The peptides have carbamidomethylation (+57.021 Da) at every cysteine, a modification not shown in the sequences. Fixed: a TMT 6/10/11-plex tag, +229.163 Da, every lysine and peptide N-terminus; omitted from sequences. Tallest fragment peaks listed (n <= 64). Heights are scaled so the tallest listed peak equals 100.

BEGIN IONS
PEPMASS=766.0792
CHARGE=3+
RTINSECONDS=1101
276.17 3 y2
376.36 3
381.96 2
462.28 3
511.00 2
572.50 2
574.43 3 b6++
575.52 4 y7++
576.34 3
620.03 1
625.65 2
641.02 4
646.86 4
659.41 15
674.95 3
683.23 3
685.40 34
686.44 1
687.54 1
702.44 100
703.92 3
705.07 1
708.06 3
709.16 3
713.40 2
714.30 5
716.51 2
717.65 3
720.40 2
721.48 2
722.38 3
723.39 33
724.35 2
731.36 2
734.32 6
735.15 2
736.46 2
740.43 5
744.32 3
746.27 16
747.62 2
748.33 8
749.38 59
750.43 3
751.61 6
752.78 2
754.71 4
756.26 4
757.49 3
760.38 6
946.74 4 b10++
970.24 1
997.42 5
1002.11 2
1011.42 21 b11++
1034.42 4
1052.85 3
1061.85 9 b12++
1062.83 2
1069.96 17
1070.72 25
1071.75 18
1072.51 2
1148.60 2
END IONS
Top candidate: EKQSSEEEEKETR
Estimated probability: 90%
Not ruled out: none found
Elemental formula: C87[13C]12H165N22[15N]3O36; Calculated monoisotopic mass: 2295.2163 Da; Explained intensity: 9%; Order not fixed by the main ion series: E1-E6, E7-K10

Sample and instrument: This sample is of Homo sapiens origin. The sample: fraction: 5. Proteolysis: trypsin. Spectra were acquired by CID fragmentation; the instrument was Orbitrap Fusion Lumos. Fragment m/z values are accurate only to about 0.5.